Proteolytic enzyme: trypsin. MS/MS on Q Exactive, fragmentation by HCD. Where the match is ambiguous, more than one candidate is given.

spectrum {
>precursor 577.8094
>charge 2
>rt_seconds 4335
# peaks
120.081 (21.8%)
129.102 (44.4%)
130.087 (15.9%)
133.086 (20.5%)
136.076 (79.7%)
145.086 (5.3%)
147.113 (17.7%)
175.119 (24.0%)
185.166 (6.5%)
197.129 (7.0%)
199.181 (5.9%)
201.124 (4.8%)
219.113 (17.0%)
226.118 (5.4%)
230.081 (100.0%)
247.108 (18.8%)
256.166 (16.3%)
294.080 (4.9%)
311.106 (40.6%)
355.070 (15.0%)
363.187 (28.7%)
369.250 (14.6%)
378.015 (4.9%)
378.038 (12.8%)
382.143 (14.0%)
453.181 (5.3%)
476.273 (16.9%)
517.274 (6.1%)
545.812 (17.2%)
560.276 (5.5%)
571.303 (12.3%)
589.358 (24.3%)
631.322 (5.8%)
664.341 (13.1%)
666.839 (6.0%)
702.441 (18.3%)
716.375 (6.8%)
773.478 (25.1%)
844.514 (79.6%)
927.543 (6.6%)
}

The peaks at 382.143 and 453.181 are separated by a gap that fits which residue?
The distance between the peaks is 71.038, which fits the residue mass of alanine (A), 71.037.

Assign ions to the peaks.
mz,ion
147.113,y1 +K
363.187,y3 +SE
476.273,y4 +L
589.358,y5 +I
702.441,y6 +I
773.478,y7 +A
844.514,y8 +A
311.106,b2 +YM[Oxidation]
382.143,b3 +A
453.181,b4 +A
129.102,y1-H2O
130.087,y1-NH3
247.108,b2-CH4SO
545.812,precursor-CH4SO^2+
201.124,internal LS
256.166,internal AAI
369.250,internal AAII
136.076,immonium Y

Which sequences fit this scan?
YM[Oxidation]AAIILSEK
Confidence: confident, 99%